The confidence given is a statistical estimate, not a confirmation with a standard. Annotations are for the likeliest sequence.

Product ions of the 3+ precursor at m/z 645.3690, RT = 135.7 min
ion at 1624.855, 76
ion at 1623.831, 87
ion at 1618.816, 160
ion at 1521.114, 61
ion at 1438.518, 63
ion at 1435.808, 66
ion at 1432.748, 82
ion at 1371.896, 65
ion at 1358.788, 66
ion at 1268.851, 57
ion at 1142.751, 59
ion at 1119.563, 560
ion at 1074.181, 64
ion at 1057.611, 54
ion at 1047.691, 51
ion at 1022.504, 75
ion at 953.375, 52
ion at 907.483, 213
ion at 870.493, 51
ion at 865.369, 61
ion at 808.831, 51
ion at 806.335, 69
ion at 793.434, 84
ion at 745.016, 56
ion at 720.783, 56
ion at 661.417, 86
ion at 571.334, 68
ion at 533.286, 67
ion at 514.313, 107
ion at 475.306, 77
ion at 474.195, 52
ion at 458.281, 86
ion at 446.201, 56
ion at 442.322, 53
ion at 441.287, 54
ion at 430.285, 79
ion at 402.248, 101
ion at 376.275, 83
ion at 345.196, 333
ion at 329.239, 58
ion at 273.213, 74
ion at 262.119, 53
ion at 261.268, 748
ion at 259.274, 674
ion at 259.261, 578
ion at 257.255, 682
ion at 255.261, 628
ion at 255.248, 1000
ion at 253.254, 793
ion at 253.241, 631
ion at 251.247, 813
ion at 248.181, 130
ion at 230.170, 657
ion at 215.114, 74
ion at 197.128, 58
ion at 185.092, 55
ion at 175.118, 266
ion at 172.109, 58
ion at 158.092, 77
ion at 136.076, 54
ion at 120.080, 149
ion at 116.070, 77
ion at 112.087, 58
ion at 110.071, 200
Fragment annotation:
175.118: y1
402.248: y4
533.286: y5
793.434: y7
907.483: y8
1022.504: y9
1119.563: y10
345.196: b1
458.281: b2
514.313: b5²⁺
571.334: b6²⁺
158.092: y1-NH3
215.114: y2-NH3
430.285: a2
112.087: immonium R-NH3
120.080: immonium F
230.170: cleaved tag
Peptide candidates:
  (+229.16)-DIK(+229.16)PDNFLMGIGR [99%]
Calculated monoisotopic mass: 1933.0861 Da | Mass error: -0.5 ppm | Explained intensity: 25% | Cleavages seen: 9 of 12 | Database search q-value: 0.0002 | Precursor neutral mass: 1933.085 Da | Residues the ladder does not order: F7-L8, G10-G12

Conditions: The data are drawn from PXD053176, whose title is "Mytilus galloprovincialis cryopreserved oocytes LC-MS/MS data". Sample: Mytilus galloprovincialis. Sample conditions: material: oocytes; multiplexed conditions: seawater control, DMSO 1.5 M, ethylene glycol 1.5 M, each cryoprotectant with flash freezing or monitored slow freezing; fraction: 7. The digest was prepared with trypsin. Mass spectrometer: LTQ Orbitrap Elite.